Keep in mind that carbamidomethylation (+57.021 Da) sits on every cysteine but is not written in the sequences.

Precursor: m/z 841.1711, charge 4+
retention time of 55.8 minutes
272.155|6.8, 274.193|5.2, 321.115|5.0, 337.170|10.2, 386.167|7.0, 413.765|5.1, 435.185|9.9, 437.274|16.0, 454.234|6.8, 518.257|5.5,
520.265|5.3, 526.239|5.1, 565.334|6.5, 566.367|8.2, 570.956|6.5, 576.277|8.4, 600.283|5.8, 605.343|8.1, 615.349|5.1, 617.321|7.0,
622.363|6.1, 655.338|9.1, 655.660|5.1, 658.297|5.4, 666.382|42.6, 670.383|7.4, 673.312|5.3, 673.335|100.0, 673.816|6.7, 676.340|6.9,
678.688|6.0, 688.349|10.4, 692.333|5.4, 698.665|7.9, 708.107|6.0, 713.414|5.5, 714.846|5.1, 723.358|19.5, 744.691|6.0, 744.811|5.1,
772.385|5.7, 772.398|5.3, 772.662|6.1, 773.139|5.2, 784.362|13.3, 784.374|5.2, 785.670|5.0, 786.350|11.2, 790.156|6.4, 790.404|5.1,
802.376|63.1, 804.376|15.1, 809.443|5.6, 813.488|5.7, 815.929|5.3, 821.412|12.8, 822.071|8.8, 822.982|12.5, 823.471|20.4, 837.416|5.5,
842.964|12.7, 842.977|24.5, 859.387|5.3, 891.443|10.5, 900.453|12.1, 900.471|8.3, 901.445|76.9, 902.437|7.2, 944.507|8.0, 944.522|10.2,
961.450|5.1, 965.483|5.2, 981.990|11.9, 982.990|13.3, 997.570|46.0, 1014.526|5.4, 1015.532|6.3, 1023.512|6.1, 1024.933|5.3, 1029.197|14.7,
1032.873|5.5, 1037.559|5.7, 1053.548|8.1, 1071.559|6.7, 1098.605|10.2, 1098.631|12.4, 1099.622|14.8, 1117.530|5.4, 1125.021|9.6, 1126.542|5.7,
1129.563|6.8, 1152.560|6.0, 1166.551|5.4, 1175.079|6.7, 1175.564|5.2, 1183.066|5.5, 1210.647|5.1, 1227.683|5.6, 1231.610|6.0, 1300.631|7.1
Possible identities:
#1 IVGYNTEADVHFVPVSAYVGDNLVEPSPNMK	90%
PTMs: none | Mass error: +6.4 ppm | Share of listed intensity explained: 37% | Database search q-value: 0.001 | Taxon: Candidatus Lokiarchaeum | Residues the ladder does not order: I1-H11, P14-V15, S16-A17, G20-D21, S27-K31
Interpreted peaks: {"337.170": "y6^2+", "386.167": "int(VGDN)", "435.185": "int(YVGD)", "518.257": "int(PVSAY)", "576.277": "y5", "600.283": "b11^2+", "673.335": "y6", "673.816": "b12^2+", "714.846": "b13-17^2+", "723.358": "b13^2+", "784.362": "y7-18", "802.376": "y7", "821.412": "b15^2+", "891.443": "b17-18^2+", "900.453": "b17^2+", "901.445": "y8", "981.990": "b18^2+", "1014.526": "y9", "1015.532": "y9 M+1", "1117.530": "b21^2+", "1300.631": "y12"}

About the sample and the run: The biological source of the sample is Candidatus Lokiarchaeum ossiferum. Recorded for this sample: material: formaldehyde-crosslinked cell lysate; treatment: anti-Lokiactin antibody pull-down; extract: immunoprecipitation, on-bead digest. Digested with trypsin. What were the spectra measured on? timsTOF HT.